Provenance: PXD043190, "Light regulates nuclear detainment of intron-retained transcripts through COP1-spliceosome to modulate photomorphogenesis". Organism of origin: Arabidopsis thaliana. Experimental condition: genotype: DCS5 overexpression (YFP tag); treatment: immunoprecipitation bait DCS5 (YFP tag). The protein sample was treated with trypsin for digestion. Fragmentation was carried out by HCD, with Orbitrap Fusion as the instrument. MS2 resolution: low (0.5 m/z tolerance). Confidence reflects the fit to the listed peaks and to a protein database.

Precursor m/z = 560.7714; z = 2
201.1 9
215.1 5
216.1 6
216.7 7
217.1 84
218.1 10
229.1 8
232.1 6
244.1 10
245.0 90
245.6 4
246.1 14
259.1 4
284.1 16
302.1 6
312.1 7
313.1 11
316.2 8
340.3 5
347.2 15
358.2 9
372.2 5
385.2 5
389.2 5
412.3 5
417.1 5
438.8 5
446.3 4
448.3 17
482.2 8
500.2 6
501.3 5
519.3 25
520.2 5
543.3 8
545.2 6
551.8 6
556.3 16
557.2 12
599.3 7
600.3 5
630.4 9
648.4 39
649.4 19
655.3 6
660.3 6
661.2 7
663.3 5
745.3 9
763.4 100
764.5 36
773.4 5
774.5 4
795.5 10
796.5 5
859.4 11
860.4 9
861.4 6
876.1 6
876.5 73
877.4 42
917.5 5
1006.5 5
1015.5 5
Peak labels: y(3) +TVK (347.2) | y(4) +T (448.3) | y(5) +A (519.3) | y(6) +E (648.4) | y(7) +D (763.4) | y(8) +L (876.5) | y(8)^2+ (438.8) | b(2) +DE (245.0) | b(3) +L (358.2) | y(2)-NH3 (229.1) | y(6)-H2O (630.4) | y(8)-NH3 (859.4) | b(3)-H2O (340.3) | b(6)-H2O (655.3) | a(2) (217.1) | precursor-H2O^2+ (551.8) | y(5) isotope (520.2) | y(6) isotope (649.4) | y(7) isotope (764.5) | y(8) isotope (877.4)
Top candidate: DELDEATTVK
Confidence: secure, 99%
Other candidates: none close
Mods: none
Theoretical neutral mass: 1119.5295 Da
Matched intensity: 66%
Neutral mass: 1119.528 Da
Order not shown by the fragments: D1-E2, T8-K10